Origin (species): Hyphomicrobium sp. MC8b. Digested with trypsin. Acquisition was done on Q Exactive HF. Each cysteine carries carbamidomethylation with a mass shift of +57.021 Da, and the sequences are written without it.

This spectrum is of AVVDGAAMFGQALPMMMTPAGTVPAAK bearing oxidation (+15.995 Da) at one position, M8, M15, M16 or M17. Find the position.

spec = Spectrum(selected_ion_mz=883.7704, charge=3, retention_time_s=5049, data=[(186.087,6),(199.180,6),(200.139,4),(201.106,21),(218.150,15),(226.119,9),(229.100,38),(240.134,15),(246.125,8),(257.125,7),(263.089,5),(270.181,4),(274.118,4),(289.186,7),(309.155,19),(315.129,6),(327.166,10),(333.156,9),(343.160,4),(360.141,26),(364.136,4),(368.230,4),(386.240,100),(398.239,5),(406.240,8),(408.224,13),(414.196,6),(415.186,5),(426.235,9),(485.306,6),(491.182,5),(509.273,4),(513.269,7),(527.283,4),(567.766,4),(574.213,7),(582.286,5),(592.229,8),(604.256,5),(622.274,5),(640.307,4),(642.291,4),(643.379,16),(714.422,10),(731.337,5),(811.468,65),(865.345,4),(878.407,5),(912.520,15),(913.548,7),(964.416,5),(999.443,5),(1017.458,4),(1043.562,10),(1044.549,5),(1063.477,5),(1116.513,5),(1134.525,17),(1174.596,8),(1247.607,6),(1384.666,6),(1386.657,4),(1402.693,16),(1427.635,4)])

M8 carries the modification: AVVDGAAM[+15.9949]FGQALPMMMTPAGTVPAAK. Agreement with b12 at 1134.525, b13 at 1247.607 and y14 at 1402.693 is found for M8 but not for M15. Localization to M8 is in line with b12 at 1134.525, y12 at 1174.596 and y14 at 1402.693; localization to M16 is not. Agreement with y11 at 1043.562, b12 at 1134.525 and y14 at 1402.693 is found for M8 but not for M17.

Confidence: almost certain, 99%
Assigned peaks:
m/z 218.150: y2
m/z 289.186: y3
m/z 386.240: y4
m/z 485.306: y5
m/z 643.379: y7
m/z 714.422: y8
m/z 811.468: y9
m/z 406.240: y9++
m/z 912.520: y10
m/z 1043.562: y11
m/z 1174.596: y12
m/z 1402.693: y14
m/z 270.181: b3
m/z 513.269: b6
m/z 731.337: b8
m/z 878.407: b9
m/z 1063.477: b11
m/z 1134.525: b12
m/z 1247.607: b13
m/z 200.139: y2-H2O
m/z 368.230: y4-H2O
m/z 1384.666: y14-H2O
m/z 1116.513: b12-H2O
m/z 186.087: internal GQ
m/z 201.106: internal PM-CO
m/z 226.119: internal PAG
m/z 229.100: internal PM
m/z 240.134: internal PAA
m/z 257.125: internal GQA
m/z 263.089: internal MM
m/z 315.129: internal DGAA
m/z 327.166: internal TPAG
m/z 333.156: internal FGQ
m/z 343.160: internal VDGA
m/z 360.141: internal PMM
m/z 364.136: internal MMT
m/z 426.235: internal PAGTV
m/z 491.182: internal PMMM
m/z 592.229: internal PMMMT